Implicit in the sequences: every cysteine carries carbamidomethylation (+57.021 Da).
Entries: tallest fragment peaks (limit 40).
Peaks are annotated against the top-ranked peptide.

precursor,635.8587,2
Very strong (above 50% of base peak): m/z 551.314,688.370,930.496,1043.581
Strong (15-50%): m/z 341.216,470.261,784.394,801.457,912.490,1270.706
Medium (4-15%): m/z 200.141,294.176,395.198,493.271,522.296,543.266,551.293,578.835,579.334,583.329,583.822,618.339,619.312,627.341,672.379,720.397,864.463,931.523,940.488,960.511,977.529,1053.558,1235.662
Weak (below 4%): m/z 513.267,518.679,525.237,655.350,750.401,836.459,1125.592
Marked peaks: 200.14 (a2) | 294.18 (y2) | 341.22 (b3) | 395.20 (IHGS internal) | 470.26 (b4) | 493.27 (LEIH internal) | 522.30 (y9^2) | 551.31 (y5) | 578.84 (y10^2) | 579.33 (y10^2 isotope) | 627.34 (p-NH3^2) | 688.37 (y6) | 720.40 (b6) | 801.46 (y7) | 912.49 (y8-H2O) | 930.50 (y8) | 960.51 (b9-NH3) | 977.53 (b9) | 1043.58 (y9) | 1270.71 (p)
Candidates:
- NLLEIHGSLFK [0.99]
Mods: none
Elemental formula: C59H95N15O16
Theoretical neutral mass: 1269.7081 Da
Mass error: -4.1 ppm
Cleavages seen: 7 of 10
Organism: Bos taurus
Neutral mass: 1269.703 Da
Stretches of unproven order: G7-L9, F10-K11

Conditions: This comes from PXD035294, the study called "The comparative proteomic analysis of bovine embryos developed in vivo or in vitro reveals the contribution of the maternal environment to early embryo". The sample was prepared from Bos taurus. Sample details: material: pool of 4 embryos; time: 4-6 cell stage. Enzyme used for proteolysis: trypsin. The mass spectrometer used for acquisition was timsTOF.